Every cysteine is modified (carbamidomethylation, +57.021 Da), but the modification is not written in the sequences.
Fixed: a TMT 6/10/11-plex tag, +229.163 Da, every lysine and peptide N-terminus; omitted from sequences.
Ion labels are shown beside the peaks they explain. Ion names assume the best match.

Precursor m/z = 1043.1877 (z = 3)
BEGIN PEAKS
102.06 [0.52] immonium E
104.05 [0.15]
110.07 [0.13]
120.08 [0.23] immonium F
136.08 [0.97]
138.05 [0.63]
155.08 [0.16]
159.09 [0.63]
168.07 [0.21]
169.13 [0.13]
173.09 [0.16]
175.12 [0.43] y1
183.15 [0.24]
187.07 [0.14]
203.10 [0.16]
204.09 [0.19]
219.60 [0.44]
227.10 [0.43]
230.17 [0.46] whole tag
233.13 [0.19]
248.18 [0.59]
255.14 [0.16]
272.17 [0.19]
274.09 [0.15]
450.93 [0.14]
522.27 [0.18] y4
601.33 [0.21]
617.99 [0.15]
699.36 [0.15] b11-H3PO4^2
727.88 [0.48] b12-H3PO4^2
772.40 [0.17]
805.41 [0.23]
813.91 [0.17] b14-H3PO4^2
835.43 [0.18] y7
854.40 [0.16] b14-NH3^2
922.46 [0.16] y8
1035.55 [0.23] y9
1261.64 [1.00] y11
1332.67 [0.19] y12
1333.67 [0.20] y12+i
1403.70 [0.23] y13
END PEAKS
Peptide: RLSLES[+79.9663]EGANEGATAAPELSALEEAFR
Reliability: fair, 65%
Lower-ranked matches: RLS[+79.9663]LESEGANEGATAAPELSALEEAFR (speculative, 20%); RLSLESEGANEGAT[+79.9663]AAPELSALEEAFR (speculative, 5%)

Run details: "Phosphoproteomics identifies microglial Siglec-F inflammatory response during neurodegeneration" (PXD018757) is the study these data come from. The sample is from Mus musculus. Phosphoproteomics of mouse models of neurodegeneration (CK-p25, 5XFAD, Tau P301S) in hippocampus and cortex, compared with wild-type or control mice. TMT-multiplexed peptides were enriched for phosphotyrosine, MAPK/CDK substrate motifs or global phosphopeptides. Sample details: method: TMT labelled, phosphopeptide enrichment, LC-MS/MS. Proteins were proteolysed with trypsin. Fragmentation | HCD.